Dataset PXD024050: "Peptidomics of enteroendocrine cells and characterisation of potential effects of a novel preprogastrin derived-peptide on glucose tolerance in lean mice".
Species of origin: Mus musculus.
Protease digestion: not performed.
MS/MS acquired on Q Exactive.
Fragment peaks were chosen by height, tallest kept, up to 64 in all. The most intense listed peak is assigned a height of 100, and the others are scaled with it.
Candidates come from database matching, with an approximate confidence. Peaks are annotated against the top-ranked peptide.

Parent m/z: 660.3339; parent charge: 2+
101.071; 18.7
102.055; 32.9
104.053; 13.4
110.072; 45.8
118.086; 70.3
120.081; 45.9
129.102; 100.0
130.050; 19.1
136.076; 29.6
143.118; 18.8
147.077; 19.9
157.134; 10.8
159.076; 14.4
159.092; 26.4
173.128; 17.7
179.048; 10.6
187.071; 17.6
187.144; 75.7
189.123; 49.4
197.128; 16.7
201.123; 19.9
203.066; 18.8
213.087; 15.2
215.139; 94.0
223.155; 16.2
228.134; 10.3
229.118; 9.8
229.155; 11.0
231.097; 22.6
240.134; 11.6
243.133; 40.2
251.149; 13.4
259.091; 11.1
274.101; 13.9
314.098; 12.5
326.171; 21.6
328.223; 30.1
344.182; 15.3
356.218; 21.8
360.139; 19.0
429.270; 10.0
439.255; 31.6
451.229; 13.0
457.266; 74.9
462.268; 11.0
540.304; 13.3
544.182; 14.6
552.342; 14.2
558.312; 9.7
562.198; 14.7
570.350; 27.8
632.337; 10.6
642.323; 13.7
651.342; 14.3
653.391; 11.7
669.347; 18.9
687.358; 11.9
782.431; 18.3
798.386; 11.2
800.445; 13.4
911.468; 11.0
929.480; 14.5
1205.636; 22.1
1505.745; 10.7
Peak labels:
  118.086 y1 +V
  189.123 y2 +A
  215.139 b2 +TL
  328.223 b3 +L
  457.266 b4 +E
  570.350 b5 +I
  800.445 b7 +TE
  929.480 b8 +E
  197.128 b2-H2O
  439.255 b4-H2O
  552.342 b5-H2O
  653.391 b6-H2O
  782.431 b7-H2O
  911.468 b8-H2O
  187.144 a2
  429.270 a4
  274.101 internal-SDA
  326.171 internal-EIT-H2O
  344.182 internal-EIT
  356.218 internal-LLE
  360.139 internal-TEE
  102.055 imm. E
Proposed peptide: TLLEITEESDAV [very strong, 99%]
Modifications: none
Theoretical neutral mass: 1318.6504 Da
Source protein: Caveolae-associated protein 1 (Cavin1, O54724)
Order not shown by the fragments: T1-L2, T6-E7, S9-D10